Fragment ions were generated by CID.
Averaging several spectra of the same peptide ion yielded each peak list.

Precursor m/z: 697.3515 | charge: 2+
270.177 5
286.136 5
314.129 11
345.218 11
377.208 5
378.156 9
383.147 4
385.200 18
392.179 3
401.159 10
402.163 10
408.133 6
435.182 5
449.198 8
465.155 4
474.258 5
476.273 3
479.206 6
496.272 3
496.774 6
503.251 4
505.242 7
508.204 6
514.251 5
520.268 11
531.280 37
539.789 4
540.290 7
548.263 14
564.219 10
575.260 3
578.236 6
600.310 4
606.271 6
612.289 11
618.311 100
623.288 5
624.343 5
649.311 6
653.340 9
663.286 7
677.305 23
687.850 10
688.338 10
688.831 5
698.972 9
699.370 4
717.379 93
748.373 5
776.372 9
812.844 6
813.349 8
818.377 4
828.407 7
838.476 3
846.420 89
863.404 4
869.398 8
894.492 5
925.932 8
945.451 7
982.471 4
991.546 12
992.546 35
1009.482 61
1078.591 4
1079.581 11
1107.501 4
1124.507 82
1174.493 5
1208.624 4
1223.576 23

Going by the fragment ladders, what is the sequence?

The neutral mass is 1392.688 Da for the 2+ precursor at m/z 697.3515.

For the y series, read from the C-terminus and start from water plus a proton (19.018):
y? 345.218: +326.200 = residues not identified by this step
y? 474.258: +129.040 = E
y? 531.280: +57.022 = G
y? 618.311: +87.031 = S
y? 717.379: +99.068 = V
y? 846.420: +129.041 = E
y? 1009.482: +163.062 = Y
y? 1124.507: +115.025 = D
y? 1223.576: +99.069 = V
Difference between MH+ and the last y ion: 170.12 = a mass that would fit A + V, or G + L/I

b series read N-terminus first; origin at a proton (1.007):
b? 270.177: +269.170 = a mass that would fit L/I + R
b? 385.200: +115.023 = D
b? 548.263: +163.063 = Y
b? 677.305: +129.042 = E
b? 776.372: +99.067 = V
b? 863.404: +87.032 = S

The steps fix <gap 170.12>VDYEVSGE<gap 326.200>, where a mass stands for residues that they leave open.

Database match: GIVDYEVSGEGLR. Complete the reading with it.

GI weighs 170.106, for the gap of 170.12.
GLR weighs 326.207, for the gap of 326.200.
Peptide mass: 1392.689 Da (calculated).

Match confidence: 99%
Peak labels: {"270.177": "b3", "345.218": "y3", "378.156": "VDY internal", "385.200": "b4", "392.179": "YEV internal", "408.133": "DYE internal", "474.258": "y4", "479.206": "YEVS internal", "505.242": "y9^2", "514.251": "y5-NH3", "520.268": "a5", "531.280": "y5", "548.263": "b5", "600.310": "y6-H2O", "612.289": "y11^2", "618.311": "y6", "649.311": "a6", "677.305": "b6", "688.338": "precursor-H2O^2", "688.831": "precursor-NH3^2", "699.370": "y7-H2O", "717.379": "y7", "748.373": "a7", "776.372": "b7", "828.407": "y8-H2O", "846.420": "y8", "863.404": "b8", "1009.482": "y9", "1124.507": "y10", "1223.576": "y11"}